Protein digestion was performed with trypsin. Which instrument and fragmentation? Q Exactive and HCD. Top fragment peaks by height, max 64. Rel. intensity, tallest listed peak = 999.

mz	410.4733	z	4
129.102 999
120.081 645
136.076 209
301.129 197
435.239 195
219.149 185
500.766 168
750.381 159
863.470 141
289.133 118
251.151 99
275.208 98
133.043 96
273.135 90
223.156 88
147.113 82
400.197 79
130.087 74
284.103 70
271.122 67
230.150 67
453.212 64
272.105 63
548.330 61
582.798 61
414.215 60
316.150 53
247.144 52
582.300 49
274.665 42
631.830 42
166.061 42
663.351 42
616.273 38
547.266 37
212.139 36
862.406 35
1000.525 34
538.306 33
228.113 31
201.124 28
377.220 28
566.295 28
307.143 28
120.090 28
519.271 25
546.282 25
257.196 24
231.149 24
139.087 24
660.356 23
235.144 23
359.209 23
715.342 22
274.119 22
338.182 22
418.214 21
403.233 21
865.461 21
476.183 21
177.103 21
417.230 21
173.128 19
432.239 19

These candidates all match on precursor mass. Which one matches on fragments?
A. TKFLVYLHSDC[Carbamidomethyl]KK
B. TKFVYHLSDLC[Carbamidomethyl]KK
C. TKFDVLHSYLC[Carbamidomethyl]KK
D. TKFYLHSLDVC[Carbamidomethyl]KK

B (TKFVYHLSDLC[Carbamidomethyl]KK). Ion matches (b and y): 6 for A, 16 for B, 9 for C and 6 for D.

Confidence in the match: 0.99
Fragment matches: y1-H2O (129.102), imm F (120.081), imm Y (136.076), internal-YH (301.129), y3 (435.239), internal-FV-CO (219.149), y8++ (500.766), y6 (750.381), y7 (863.470), internal-C[Carbamidomethyl]K (289.133), internal-HL (251.151), y2 (275.208), imm C(cam) (133.043), internal-YH-CO (273.135), internal-HL-CO (223.156), y1 (147.113), internal-VYH (400.197), y1-NH3 (130.087), b2 (230.150), internal-HLSD (453.212), y4 (548.330), y9++ M+1 (582.798), internal-YHL (414.215), internal-LSD (316.150), internal-FV (247.144), y9++ (582.300), y4++ (274.665), y10++ (631.830), y5 (663.351), internal-FVYH (547.266), b2-H2O (212.139), y8 (1000.525), internal-KFVY (538.306), internal-LS (201.124), b3 (377.220), b9++ (546.282), y2-H2O (257.196), b3-H2O (359.209), internal-HLS (338.182), y3-NH3 (418.214), internal-SDLC[Carbamidomethyl] (476.183), y3-H2O (417.230), internal-LS-CO (173.128), y7++ (432.239)